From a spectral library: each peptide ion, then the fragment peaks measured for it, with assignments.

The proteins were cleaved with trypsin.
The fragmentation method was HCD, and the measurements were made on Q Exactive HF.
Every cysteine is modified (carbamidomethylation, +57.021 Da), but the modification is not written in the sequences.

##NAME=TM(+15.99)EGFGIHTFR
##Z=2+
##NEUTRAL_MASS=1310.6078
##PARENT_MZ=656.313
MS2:
110.072	37.6 = imm H
124.039	10.6
129.103	18.5
130.086	10.3
147.113	16.9
150.055	31.2
151.063	31.2
157.097	34.7
167.082	11.5
168.065	10.4
175.120	27.7 = y1
185.093	31.0 = b2-CH4SO
186.124	9.3
204.135	33.2
209.104	21.7
214.053	65.3
249.090	55.5 = b2
277.086	12.1 = internal-M(+15.99)E
305.182	13.0
314.134	11.3 = b3-CH4SO
322.188	25.0 = y2
340.139	24.7
358.151	54.2
376.218	10.5
378.132	10.6 = b3
423.236	35.9 = y3
429.189	23.7
543.271	10.8 = y4-NH3
560.295	63.7 = y4
602.292	10.5
615.305	9.3
624.309	17.8 = precursor-CH4SO²⁺
673.378	14.9 = y5
720.346	12.4
730.400	69.2 = y6
877.473	27.3 = y7
934.484	94.6 = y8
936.465	11.2
1045.515	11.8 = y9-H2O
1063.533	100.0 = y9
//
P(correct): 0.99

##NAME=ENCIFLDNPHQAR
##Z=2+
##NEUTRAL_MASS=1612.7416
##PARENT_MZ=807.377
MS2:
133.043	40.2 = imm C(cam)
175.118	13.4 = y1
208.071	6.4
226.082	22.4 = b2-H2O
233.164	5.5
243.108	14.7
244.091	17.0 = b2
246.126	17.5 = internal-CI-CO
246.155	18.8 = y2
274.121	10.9 = internal-CI
275.080	7.4 = internal-NC
295.103	19.7
313.113	31.1
358.117	10.3
363.167	9.9
374.213	19.7 = y3
376.127	5.5 = a3
380.191	8.6
381.176	6.7
386.111	55.2 = b3-H2O
387.107	9.7
404.122	58.7 = b3
408.186	17.2
421.189	5.6 = internal-CIF
426.197	13.5
472.185	5.6
499.195	11.0 = b4-H2O
511.273	9.7 = y4
517.207	8.1 = b4
549.276	5.5 = y9²⁺
591.298	7.3 = y5-NH3
608.324	66.4 = y5
705.342	7.6 = y6-NH3
722.367	83.6 = y6
837.393	61.2 = y7
950.477	56.9 = y8
1080.517	7.1 = y9-NH3
1097.545	100.0 = y9
1210.630	21.1 = y10
1370.663	5.5 = y11
//
P(correct): 0.99